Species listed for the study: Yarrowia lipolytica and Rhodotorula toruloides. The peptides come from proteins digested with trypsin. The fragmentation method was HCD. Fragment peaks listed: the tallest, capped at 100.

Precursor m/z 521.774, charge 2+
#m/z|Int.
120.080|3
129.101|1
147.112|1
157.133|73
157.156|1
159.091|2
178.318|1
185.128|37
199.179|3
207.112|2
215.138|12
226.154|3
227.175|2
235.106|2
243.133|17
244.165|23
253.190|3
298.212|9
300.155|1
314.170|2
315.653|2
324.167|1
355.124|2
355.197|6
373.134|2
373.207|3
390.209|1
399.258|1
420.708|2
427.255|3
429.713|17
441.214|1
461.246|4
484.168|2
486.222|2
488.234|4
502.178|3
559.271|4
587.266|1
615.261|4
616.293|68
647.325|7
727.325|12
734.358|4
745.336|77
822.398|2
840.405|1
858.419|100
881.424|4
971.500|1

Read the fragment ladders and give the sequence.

The precursor ion (m/z 521.774, charge 2+) has a neutral mass of 1041.533 Da.

Take water plus a proton (19.018) as the start and read the y series from the C-terminus:
y1 147.112: +128.094 = K
y2 244.165: +97.053 = P
y3 373.207: +129.042 = E
y4 488.234: +115.027 = D
y5 559.271: +71.037 = A
y6 616.293: +57.022 = G
y7 745.336: +129.043 = E
y8 858.419: +113.083 = L/I
y9 971.500: +113.081 = L/I
Beyond the last y ion, up to the whole peptide (MH+): 71.04 = A

b ions read from the N-terminal end; the starting point is a proton (1.007):
b2 185.128: +184.121 = a gap (could be A + L/I, in either order)
b3 298.212: +113.084 = L/I
b4 427.255: +129.043 = E

The peptide in the match is AIIEGADEPK, at 1041.534 Da by calculation. The steps do not tell L from I, so the letters chosen there are not shown by the ladders.

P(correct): 99%
Peaks accounted for:
129.101 y1-H2O
147.112 y1
157.133 a2
185.128 b2
199.179 II-CO internal
215.138 IE-CO internal
226.154 y2-H2O
227.175 II internal
243.133 IE internal
244.165 y2
298.212 b3
300.155 IEG internal
355.197 y3-H2O
373.134 EGAD internal
373.207 y3
399.258 a4
420.708 y8-H2O^2
427.255 b4
429.713 y8^2
488.234 y4
559.271 y5
616.293 y6
727.325 y7-H2O
745.336 y7
840.405 y8-H2O
858.419 y8
971.500 y9